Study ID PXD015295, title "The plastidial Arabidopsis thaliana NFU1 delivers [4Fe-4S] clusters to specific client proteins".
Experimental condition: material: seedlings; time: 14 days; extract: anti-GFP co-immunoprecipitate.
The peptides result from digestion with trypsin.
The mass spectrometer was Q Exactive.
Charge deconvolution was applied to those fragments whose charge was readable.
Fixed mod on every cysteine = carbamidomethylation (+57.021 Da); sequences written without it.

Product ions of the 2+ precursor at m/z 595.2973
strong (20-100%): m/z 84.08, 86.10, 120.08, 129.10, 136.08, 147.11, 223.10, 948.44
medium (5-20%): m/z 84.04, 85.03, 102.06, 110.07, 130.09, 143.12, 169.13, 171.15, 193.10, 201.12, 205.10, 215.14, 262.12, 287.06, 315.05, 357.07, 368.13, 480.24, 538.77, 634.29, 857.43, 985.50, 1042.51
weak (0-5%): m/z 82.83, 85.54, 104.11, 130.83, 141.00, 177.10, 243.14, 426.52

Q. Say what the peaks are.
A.
  147.11 y1 +K
  480.24 y4 +GFE
  857.43 y7 +TYL
  985.50 y9 +GA
  1042.51 y10 +G
  205.10 b2 +FG
  262.12 b3 +G
  129.10 y1-H2O
  130.09 y1-NH3
  177.10 a2
  84.04 E-H2O immonium
  84.08 K-NH3 immonium
  86.10 L/I immonium
  102.06 E immonium
  120.08 F immonium
  136.08 Y immonium

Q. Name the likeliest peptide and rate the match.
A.
1) FGGATYLGFEK (0.99)

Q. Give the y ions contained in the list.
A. y1, y4, y7, y9 and y10.

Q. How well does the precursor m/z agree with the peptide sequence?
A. The error is -1.2 ppm relative to the theoretical m/z of 595.2980.

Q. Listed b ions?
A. b2 and b3.